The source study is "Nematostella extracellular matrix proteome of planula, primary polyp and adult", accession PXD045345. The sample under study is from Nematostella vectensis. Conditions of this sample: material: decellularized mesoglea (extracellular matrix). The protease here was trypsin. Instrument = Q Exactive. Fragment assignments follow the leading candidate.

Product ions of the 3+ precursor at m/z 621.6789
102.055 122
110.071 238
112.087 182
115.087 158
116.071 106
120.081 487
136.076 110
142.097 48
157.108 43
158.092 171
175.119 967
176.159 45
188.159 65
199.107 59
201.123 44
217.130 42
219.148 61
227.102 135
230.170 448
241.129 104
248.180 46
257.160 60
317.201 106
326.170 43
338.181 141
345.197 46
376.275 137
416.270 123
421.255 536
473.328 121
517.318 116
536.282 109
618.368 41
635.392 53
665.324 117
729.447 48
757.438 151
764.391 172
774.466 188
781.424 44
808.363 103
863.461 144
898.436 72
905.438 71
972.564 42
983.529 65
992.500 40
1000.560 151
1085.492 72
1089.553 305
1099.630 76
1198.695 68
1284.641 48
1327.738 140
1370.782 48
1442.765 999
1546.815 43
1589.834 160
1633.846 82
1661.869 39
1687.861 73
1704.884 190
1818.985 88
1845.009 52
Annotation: {"102.055": "immonium E", "112.087": "immonium R-17", "120.081": "immonium F", "157.108": "y1-18", "158.092": "y1-17", "175.119": "y1", "199.107": "int(PE-28)", "201.123": "int(VT)", "227.102": "int(PE)", "230.170": "intact tag", "257.160": "y2-17", "317.201": "b1", "326.170": "int(PEV)", "416.270": "b2", "421.255": "y3", "517.318": "b3", "536.282": "y4", "618.368": "b4", "665.324": "y5", "757.438": "b5-17", "764.391": "y6", "774.466": "b5", "863.461": "y7", "972.564": "a7", "983.529": "b7-17", "992.500": "y8", "1000.560": "b7", "1089.553": "y9", "1099.630": "b8", "1198.695": "b9", "1327.738": "b10", "1442.765": "b11", "1546.815": "y13", "1589.834": "b12"}
Match: (tmt)-SVTTRPEVVEDFVR
Assignment confidence: 99%
PTMs: a TMT 6/10/11-plex tag on the N-terminus
Chemical formula: C79[13C]4H136N21[15N]O26
Calculated mass: 1862.0101 Da
Bond coverage: 13 of 13
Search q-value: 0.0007
Protein: Sperm-associated antigen 16 protein (NEMVEDRAFT_v1g192584, A7SR29)
Position in protein: 68-81
Species: Nematostella vectensis
Precursor neutral mass: 1862.015 Da
Order not shown by the fragments: none